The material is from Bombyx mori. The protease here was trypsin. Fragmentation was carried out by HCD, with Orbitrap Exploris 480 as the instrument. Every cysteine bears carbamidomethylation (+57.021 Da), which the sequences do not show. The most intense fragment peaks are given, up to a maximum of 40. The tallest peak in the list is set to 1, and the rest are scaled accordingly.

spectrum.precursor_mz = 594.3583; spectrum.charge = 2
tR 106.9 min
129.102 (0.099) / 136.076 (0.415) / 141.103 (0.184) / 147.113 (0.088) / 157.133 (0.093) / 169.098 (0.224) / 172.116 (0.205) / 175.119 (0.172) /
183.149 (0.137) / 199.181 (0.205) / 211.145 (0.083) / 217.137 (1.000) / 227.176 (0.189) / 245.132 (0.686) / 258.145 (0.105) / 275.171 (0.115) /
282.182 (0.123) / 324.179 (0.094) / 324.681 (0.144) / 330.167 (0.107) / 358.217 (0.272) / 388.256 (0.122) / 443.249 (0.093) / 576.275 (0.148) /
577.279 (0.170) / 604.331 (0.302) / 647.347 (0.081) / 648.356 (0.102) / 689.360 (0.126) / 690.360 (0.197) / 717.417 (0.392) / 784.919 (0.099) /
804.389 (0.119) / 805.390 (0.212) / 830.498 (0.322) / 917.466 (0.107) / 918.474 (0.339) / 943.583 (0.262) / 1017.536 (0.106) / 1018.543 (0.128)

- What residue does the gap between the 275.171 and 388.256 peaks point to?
  The step is 113.085; leucine or isoleucine (L/I) has residue mass 113.084 and matches it.

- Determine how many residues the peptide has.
  Peptide length = 10 residues.

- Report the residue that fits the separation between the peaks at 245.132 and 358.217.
  Measured gap 113.085 versus residue mass 113.084: a match to leucine or isoleucine (L/I).

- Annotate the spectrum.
  a2+ at 217.14; b2+ at 245.13; y6+ at 717.42; y7+ at 830.50; y5+ at 604.33; b3+ at 358.22; y8+ at 943.58; int(LL-CO) at 199.18; int(LL) at 227.18; y3+ at 388.26; y2+ at 275.17; int(ISE) at 330.17; y2-NH3+ at 258.15; y1-H2O+ at 129.10; int(LISE) at 443.25; y1+ at 147.11

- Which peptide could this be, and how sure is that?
  1. MLLLISELQK (very strong)